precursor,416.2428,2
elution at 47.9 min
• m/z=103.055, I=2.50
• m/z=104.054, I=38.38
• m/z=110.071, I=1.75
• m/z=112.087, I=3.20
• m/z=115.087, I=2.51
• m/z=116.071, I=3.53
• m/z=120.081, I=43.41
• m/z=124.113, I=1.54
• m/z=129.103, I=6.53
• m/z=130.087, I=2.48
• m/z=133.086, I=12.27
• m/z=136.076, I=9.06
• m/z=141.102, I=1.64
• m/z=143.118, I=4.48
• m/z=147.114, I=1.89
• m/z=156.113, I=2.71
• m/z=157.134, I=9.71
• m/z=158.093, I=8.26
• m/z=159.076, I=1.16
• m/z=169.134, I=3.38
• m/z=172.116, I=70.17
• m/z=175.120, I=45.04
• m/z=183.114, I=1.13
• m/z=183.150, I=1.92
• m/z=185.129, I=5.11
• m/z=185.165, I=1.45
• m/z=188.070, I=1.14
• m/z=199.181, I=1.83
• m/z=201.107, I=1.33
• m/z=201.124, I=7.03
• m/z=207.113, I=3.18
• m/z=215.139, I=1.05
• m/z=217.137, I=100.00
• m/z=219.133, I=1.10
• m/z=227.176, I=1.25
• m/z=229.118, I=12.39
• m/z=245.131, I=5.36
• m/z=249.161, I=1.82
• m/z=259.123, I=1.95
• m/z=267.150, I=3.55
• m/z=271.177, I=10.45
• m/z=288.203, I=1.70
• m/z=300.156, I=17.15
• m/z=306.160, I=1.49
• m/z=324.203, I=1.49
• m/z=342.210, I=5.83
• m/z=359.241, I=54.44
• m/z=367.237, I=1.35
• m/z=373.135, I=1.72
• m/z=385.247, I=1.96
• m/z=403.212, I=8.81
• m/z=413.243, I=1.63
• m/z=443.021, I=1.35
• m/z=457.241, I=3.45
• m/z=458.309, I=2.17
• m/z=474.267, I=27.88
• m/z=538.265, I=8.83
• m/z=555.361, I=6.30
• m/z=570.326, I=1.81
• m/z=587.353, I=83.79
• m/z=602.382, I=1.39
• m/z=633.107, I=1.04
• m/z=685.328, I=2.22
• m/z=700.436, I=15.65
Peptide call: MILDAIR
Est. probability: 0.99
PTMs: none
Formula: C36H66N10O10S
Monoisotopic mass: 830.4684 Da
Cleavages seen: 6 of 6
Neutral mass: 830.471 Da
Residues whose order the peaks leave open: none
Ions assigned: 104.054 = Imm-M, 112.087 = Imm-R-NH3, 157.134 = int(AI-CO), 158.093 = y1-NH3, 175.120 = y1, 185.129 = int(AI), 199.181 = int(IL-CO), 201.124 = int(LD-CO), 217.137 = a2, 227.176 = int(IL), 229.118 = int(LD), 245.131 = b2, 271.177 = y2-NH3, 288.203 = y2, 300.156 = int(LDA), 359.241 = y3, 413.243 = int(ILDA), 457.241 = y4-NH3, 474.267 = y4, 570.326 = y5-NH3, 587.353 = y5, 700.436 = y6

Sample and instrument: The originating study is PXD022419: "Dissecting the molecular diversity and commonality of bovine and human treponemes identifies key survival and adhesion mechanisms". Sample details: material: cell pellet. Peptides were generated by digestion with trypsin. Spectra were acquired on Q Exactive.